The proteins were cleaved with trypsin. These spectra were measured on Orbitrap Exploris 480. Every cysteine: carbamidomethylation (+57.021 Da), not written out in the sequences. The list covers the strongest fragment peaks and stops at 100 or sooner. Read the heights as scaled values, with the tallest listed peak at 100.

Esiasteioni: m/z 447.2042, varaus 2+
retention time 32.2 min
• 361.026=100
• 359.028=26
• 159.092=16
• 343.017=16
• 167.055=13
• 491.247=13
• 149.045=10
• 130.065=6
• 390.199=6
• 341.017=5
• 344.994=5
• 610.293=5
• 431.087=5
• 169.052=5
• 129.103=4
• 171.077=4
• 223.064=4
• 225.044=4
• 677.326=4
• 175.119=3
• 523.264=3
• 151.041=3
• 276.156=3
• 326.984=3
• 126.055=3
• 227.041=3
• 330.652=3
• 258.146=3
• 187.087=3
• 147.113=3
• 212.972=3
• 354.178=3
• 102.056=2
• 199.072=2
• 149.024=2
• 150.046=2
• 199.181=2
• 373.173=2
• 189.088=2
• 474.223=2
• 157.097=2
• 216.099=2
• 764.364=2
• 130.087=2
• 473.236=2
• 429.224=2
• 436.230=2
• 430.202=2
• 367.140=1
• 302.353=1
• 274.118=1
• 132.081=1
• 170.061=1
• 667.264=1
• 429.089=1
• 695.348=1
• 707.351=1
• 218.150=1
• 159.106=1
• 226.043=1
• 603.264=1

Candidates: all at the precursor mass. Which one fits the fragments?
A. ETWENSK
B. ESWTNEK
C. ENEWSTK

It's B: ESWTNEK. The b and y ions that match come to 2 for A, 6 for B and 2 for C.

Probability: 99%
Peak annotations:
y1 +K: 147.11
y2 +E: 276.16
y3 +N: 390.20
y4 +T: 491.25
y5 +W: 677.33
y6 +S: 764.36
y1-H2O: 129.10
y1-NH3: 130.09
y2-H2O: 258.15
y3-NH3: 373.17
y4-H2O: 473.24
y4-NH3: 474.22
y5-NH3++: 330.65
b2-H2O: 199.07
a1: 102.06
a2: 189.09
immonium W: 159.09